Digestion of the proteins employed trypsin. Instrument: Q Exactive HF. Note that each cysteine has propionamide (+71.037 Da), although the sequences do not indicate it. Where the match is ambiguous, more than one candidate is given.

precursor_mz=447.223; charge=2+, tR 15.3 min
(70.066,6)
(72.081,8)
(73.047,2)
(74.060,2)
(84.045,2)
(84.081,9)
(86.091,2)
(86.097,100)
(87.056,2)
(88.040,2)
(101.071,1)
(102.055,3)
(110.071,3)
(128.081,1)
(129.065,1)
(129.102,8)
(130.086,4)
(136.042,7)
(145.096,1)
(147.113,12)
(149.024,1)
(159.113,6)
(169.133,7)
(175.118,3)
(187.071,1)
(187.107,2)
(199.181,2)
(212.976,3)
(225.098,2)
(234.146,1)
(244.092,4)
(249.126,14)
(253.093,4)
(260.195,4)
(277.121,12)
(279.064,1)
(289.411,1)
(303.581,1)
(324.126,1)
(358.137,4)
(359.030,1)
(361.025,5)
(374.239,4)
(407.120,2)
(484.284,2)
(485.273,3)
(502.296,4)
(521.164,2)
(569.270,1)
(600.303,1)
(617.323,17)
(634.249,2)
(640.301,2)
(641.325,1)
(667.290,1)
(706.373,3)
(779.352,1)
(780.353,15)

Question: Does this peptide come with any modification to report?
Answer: Yes - dioxidation on M2.

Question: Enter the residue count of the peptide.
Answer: Residue count: 7.

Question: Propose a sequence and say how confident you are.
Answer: LM(diox)DQNLK
Conf.: very likely
Other candidates: none

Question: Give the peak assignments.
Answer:
147.11 y1
260.20 y2
374.24 y3
502.30 y4
617.32 y5
780.35 y6
277.12 b2
634.25 b5
129.10 y1-H2O
130.09 y1-NH3
484.28 y4-H2O
485.27 y4-NH3
600.30 y5-NH3
249.13 a2
244.09 internal-DQ
279.06 internal-M(diox)D
358.14 internal-DQN
407.12 internal-M(diox)DQ
521.16 internal-M(diox)DQN
84.05 imm. Q-NH3
84.08 imm. K-NH3
86.10 imm. L/I
87.06 imm. N
88.04 imm. D
101.07 imm. Q

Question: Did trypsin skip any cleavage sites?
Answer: No missed cleavages.

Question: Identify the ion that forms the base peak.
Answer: m/z 86.097: imm. L/I, the immonium ion of leucine or isoleucine.

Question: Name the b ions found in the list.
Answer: b2 and b5.

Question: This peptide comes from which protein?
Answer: Tropomyosin alpha-3 chain (LOC104970173, A0ABI0P4V6), residues 163 to 169; it is shared, with other genes numbering 1.